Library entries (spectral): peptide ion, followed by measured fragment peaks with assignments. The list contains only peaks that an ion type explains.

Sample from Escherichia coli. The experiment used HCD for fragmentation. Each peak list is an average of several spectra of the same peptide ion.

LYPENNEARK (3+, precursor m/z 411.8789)
86.097 62 immonium L/I
102.055 10 immonium E
112.087 5 immonium R-NH3
129.102 34 y1-H2O
130.086 14 y1-NH3
136.076 100 immonium Y
147.113 22 y1
199.108 24 internal-PE-CO
227.102 18 internal-PE
249.160 58 a2
277.155 7 b2
303.214 5 y2
319.830 8 y8^3+
341.145 5 internal-PEN
366.193 3 y6^2+
374.251 9 y3
421.710 4 y7-H2O^2+
430.714 4 y7^2+
470.729 7 y8-NH3^2+
479.241 47 y8^2+
503.293 4 y4
617.335 5 y5
714.349 5 y6-NH3
731.379 23 y6
860.420 16 y7
Confidence: almost certain

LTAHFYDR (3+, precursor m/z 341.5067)
110.072 100 immonium H
112.087 6 immonium R-NH3
120.081 22 immonium F
136.076 27 immonium Y
145.097 23 internal-TA-CO
155.081 8 internal-TA-H2O
173.092 6 internal-TA
175.119 65 y1
181.109 9 internal-AH-CO
187.144 7 a2
197.129 5 b2-H2O
209.103 23 internal-AH
257.140 10 internal-HF-CO
273.118 5 y2-NH3
285.134 12 internal-HF
290.146 5 y2
292.140 10 internal-TAH-H2O
310.151 15 internal-TAH
369.172 82 y5^2+
404.690 12 y6^2+
453.209 35 y3
455.214 12 y7^2+
600.278 89 y4
737.336 19 y5
Confidence: almost certain

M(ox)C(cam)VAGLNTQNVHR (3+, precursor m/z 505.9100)
101.071 31 immonium Q
110.072 70 immonium H
175.119 100 y1
308.074 27 b2
312.178 35 y2
407.142 24 b3
525.290 60 y4
555.296 31 y10^2+
653.347 33 y5
754.393 27 y6
Confidence: almost certain